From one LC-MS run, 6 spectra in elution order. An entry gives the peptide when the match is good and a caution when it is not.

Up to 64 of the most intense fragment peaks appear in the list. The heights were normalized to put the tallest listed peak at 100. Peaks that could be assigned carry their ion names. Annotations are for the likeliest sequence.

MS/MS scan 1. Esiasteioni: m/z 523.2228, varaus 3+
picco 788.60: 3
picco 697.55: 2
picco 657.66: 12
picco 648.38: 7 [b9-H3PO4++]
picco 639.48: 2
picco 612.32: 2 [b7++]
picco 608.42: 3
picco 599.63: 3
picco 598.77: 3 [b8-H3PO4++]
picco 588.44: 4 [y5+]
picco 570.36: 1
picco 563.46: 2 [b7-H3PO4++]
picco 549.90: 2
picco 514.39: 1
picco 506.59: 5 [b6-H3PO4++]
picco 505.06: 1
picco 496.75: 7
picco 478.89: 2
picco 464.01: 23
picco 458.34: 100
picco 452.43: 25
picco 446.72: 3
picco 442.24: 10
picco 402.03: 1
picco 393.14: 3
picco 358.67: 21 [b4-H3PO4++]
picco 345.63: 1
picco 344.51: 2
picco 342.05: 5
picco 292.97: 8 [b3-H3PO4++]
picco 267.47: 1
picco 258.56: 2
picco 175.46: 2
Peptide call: [+229.1629]-ERS[+79.9663]MS[+79.9663]ENAVR
ID confidence: 99%
Close rivals: none found

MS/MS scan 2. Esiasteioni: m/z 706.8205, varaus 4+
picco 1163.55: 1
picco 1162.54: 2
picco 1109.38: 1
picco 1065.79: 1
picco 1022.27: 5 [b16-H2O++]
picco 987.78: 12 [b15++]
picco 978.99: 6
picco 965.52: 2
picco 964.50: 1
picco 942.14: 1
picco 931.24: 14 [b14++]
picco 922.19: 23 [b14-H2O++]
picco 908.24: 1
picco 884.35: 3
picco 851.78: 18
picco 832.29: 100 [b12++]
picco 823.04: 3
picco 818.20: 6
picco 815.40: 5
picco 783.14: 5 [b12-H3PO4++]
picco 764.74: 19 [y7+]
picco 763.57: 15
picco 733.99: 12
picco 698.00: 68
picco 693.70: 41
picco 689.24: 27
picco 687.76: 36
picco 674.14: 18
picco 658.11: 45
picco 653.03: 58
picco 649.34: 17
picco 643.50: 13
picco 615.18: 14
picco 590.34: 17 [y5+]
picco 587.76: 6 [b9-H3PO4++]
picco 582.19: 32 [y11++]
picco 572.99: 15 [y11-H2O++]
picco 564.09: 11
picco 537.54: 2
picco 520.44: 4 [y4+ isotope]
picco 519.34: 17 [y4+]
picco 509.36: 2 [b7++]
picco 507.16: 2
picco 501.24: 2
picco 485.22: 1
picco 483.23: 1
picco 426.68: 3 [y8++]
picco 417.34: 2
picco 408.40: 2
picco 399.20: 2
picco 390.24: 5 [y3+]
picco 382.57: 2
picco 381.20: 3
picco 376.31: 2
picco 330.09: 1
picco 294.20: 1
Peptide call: [+229.1629]-EQGTESRSS[+79.9663]T[+79.9663]PLPTISSSAENTR
ID confidence: 25%
Close rivals: [+229.1629]-EQGTESRS[+79.9663]ST[+79.9663]PLPTISSSAENTR (20%); [+229.1629]-EQGTESRS[+79.9663]S[+79.9663]TPLPTISSSAENTR (10%); [+229.1629]-EQGTES[+79.9663]RSST[+79.9663]PLPTISSSAENTR (10%)
Positional isomers that this scan does not fully resolve.

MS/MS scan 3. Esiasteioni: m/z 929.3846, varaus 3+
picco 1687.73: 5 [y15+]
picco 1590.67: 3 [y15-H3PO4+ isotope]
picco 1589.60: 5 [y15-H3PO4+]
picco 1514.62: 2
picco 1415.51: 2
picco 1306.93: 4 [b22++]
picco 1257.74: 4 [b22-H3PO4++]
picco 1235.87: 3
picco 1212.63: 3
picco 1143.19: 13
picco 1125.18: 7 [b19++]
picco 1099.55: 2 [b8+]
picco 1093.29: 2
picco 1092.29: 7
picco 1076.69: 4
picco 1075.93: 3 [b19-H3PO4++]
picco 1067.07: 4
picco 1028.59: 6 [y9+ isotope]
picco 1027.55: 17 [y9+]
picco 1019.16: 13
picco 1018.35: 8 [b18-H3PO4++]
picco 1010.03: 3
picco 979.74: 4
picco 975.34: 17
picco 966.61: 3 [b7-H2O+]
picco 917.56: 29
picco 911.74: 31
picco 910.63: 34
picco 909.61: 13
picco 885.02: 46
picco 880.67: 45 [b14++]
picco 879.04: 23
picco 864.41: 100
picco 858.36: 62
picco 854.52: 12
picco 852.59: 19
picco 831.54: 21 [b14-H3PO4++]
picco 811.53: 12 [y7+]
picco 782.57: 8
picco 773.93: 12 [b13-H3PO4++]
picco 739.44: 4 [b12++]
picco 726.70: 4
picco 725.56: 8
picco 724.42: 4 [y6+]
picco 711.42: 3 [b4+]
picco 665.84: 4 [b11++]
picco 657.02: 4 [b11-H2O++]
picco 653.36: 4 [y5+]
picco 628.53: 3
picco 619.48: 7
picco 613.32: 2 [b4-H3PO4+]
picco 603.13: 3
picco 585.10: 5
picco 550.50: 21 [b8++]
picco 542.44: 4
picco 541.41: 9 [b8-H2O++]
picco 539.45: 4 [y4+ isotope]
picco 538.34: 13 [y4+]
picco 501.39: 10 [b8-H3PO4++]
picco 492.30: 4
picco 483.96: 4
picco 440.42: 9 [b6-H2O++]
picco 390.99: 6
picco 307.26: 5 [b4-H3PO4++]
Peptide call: [+229.1629]-RS[+79.9663]SASVSDSSGFS[+79.9663]DSESADSLYR
ID confidence: 25%
Close rivals: [+229.1629]-RSS[+79.9663]ASVSDSSGFS[+79.9663]DSESADSLYR (20%); [+229.1629]-RS[+79.9663]SAS[+79.9663]VSDSSGFSDSESADSLYR (15%); [+229.1629]-RSS[+79.9663]AS[+79.9663]VSDSSGFSDSESADSLYR (10%)
Positional isomers that this scan does not fully resolve.

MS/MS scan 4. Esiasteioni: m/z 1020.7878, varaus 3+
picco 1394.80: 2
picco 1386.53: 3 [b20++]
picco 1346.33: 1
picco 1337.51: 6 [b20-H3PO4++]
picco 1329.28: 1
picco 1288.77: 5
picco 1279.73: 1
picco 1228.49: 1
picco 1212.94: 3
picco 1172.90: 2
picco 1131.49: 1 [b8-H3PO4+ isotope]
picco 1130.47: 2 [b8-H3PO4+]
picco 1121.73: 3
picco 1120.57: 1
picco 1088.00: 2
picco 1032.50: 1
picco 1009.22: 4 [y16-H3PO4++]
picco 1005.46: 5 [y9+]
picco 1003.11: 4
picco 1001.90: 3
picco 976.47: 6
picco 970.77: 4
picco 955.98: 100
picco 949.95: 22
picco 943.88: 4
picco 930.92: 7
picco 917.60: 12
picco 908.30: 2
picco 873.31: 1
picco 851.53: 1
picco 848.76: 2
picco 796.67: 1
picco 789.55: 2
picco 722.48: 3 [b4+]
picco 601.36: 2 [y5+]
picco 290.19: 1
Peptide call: [+229.1629]-SYLEGS[+79.9663]S[+79.9663]DNQLK[+229.1629]DSESTPVDDR
ID confidence: 85%
Close rivals: none found

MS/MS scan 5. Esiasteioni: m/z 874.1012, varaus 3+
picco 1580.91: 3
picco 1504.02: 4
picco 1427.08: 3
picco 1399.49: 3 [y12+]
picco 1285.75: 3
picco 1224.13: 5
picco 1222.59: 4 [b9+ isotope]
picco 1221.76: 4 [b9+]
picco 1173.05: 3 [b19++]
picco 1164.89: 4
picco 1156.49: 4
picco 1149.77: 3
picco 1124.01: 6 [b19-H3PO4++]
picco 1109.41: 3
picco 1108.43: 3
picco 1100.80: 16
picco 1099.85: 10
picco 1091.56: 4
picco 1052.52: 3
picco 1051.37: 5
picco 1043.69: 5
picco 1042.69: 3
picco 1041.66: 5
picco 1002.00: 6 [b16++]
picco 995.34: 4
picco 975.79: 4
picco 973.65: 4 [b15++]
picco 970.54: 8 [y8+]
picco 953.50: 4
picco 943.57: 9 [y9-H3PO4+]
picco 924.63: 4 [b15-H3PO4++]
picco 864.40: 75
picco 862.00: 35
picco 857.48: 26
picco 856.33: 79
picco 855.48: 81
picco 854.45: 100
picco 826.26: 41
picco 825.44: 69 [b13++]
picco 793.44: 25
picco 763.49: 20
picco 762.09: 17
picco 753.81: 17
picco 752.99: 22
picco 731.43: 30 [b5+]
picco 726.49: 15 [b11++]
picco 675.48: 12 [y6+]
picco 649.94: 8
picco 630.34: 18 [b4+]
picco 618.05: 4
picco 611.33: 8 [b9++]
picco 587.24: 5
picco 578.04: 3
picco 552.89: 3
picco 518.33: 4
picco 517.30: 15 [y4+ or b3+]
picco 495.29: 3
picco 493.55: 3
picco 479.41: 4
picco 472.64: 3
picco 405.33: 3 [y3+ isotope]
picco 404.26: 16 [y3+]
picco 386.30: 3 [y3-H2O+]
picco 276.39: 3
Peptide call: [+229.1629]-STVLTPM[+15.9949]FVETQAS[+79.9663]QGTLQTR
ID confidence: 90%
Close rivals: none found

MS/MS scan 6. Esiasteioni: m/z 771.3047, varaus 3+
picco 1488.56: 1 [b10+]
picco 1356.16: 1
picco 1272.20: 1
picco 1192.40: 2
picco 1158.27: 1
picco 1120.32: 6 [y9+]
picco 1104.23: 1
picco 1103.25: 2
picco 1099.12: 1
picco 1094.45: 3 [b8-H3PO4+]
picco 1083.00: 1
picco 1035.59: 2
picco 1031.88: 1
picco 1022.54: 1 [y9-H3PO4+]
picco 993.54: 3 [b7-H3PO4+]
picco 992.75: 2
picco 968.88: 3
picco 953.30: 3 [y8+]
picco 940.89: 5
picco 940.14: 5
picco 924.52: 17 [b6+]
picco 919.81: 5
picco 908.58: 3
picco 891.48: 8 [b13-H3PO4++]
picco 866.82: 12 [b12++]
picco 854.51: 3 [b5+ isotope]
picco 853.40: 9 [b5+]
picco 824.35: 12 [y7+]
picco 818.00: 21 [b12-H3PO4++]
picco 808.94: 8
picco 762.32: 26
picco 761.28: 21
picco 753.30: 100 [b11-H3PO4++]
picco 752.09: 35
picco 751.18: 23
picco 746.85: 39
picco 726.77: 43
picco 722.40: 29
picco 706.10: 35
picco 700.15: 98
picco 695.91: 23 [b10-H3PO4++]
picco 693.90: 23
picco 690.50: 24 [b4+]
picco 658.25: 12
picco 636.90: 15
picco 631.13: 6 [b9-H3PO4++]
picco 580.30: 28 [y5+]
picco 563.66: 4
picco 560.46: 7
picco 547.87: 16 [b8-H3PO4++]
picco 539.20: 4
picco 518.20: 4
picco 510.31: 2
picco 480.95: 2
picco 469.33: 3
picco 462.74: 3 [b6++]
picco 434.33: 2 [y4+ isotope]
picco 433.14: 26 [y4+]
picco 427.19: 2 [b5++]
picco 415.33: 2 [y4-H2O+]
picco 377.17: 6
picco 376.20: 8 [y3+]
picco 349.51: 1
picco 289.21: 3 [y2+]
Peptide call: [+229.1629]-FPTDYAS[+79.9663]TS[+79.9663]EDEFGSNR
ID confidence: 80%
Close rivals: [+229.1629]-FPTDYAST[+79.9663]S[+79.9663]EDEFGSNR (15%)
Positional isomers that this scan does not fully resolve.

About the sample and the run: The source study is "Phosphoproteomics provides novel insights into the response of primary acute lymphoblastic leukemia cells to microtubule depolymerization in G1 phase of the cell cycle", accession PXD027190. Species: Homo sapiens. The study asks which protein expression and phosphorylation changes follow microtubule depolymerization by vincristine in G1-phase primary acute lymphoblastic leukemia cells. Elutriated G1 cells were treated with vehicle or vincristine for 12 h, with or without palbociclib pretreatment to block death induction, in biological triplicate and measured by TMT-multiplexed phosphoproteomics and total proteomics. Sample conditions: strain: ALL-5 primary acute lymphoblastic leukemia cells; material: cells (G1 phase, elutriated); health: acute lymphoblastic leukemia; medium: Iscove's Modified Dulbecco's Medium with supplements; extract: phosphopeptide enriched (TiO2 and Fe-NTA). Proteolysis was carried out with trypsin. Data acquired on Orbitrap Fusion Lumos. Low-resolution MS/MS; allow 0.5 m/z on fragment masses.